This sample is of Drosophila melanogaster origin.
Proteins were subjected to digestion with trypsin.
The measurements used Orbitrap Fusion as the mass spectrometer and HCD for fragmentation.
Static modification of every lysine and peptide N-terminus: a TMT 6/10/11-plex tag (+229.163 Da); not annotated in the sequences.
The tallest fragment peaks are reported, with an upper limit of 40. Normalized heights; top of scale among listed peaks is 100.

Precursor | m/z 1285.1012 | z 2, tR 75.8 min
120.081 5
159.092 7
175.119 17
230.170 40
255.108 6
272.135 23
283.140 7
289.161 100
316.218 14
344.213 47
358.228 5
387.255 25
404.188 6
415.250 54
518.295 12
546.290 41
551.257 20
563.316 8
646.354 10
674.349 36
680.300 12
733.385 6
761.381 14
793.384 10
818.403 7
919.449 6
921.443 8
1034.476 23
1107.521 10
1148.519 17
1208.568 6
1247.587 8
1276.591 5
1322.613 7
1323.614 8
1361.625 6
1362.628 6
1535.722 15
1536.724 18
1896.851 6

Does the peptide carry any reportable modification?
No, none.

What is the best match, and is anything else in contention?
NAMQSGTDNVNTWQIEFDNR (prob. 0.99)

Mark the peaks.
| m/z | ion |
|---|---|
| 175.119 | y1 |
| 289.161 | y2 |
| 404.188 | y3 |
| 551.257 | y4 |
| 680.300 | y5 |
| 793.384 | y6 |
| 921.443 | y7 |
| 1107.521 | y8 |
| 1208.568 | y9 |
| 1322.613 | y10 |
| 1535.722 | y12 |
| 344.213 | b1 |
| 415.250 | b2 |
| 546.290 | b3 |
| 674.349 | b4 |
| 761.381 | b5 |
| 818.403 | b6 |
| 919.449 | b7 |
| 1034.476 | b8 |
| 1148.519 | b9 |
| 1247.587 | b10 |
| 1361.625 | b11 |
| 272.135 | y2-NH3 |
| 316.218 | a1 |
| 387.255 | a2 |
| 518.295 | a3 |
| 646.354 | a4 |
| 733.385 | a5 |
| 1276.591 | p-NH3^2 |
| 120.081 | Imm-F |
| 159.092 | Imm-W |
| 230.170 | tag ion |
| 1323.614 | y10 M+1 |
| 1362.628 | b11 M+1 |
| 1536.724 | y12 M+1 |

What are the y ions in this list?
y1, y2, y3, y4, y5, y6, y7, y8, y9, y10 and y12.

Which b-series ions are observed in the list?
b1, b2, b3, b4, b5, b6, b7, b8, b9, b10 and b11.

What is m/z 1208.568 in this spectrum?
That's y9 at m/z 1208.568, in other words the last 9 residues (TWQIEFDNR), charge 1+.

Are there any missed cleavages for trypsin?
It has none.